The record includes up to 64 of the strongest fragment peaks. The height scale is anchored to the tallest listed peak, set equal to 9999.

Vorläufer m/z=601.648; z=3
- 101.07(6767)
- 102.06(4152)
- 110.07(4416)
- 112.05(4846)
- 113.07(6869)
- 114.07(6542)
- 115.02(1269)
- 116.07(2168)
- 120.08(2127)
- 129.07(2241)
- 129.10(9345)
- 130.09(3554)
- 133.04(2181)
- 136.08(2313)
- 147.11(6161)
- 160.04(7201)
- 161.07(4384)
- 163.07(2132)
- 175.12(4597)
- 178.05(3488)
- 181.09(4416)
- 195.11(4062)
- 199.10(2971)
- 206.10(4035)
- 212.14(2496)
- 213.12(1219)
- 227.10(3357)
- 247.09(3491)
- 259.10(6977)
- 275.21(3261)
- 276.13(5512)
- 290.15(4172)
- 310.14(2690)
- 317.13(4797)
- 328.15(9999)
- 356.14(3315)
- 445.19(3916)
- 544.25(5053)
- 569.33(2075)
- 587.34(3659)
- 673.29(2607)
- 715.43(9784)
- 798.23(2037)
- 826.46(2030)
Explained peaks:
  147.11 y1 +K
  275.21 y2 +K
  715.43 y6
  317.13 b2 +[+57.0215]-MQ
  445.19 b3 +Q
  544.25 b4 +V
  673.29 b5 +E
  129.10 y1-H2O
  130.09 y1-NH3
  826.46 y7-NH3
  161.07 a1
  310.14 int. PET-H2O
  328.15 int. PET
  569.33 int. PETLK
  101.07 Imm-Q
  102.06 Imm-E
Best candidate: [+57.0215]-MQQVESSLQPETLKK [0.75]

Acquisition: The sample material stems from Rattus norvegicus. The study defines the protein composition of scent marks deposited by female rats and compares it with voided urine and clitoral gland extracts to identify the tissue origin of scent proteins. Samples come from Brown Norway and Wistar Han laboratory females and from wild-caught females, and were analysed by label-free quantitative proteomics. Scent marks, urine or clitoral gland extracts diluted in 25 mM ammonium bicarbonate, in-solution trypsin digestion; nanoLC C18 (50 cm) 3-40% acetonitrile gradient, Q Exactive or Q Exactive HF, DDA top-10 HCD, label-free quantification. Sample details: method: nanoLC-MS/MS, data-dependent acquisition, label-free. Protein cleavage by trypsin.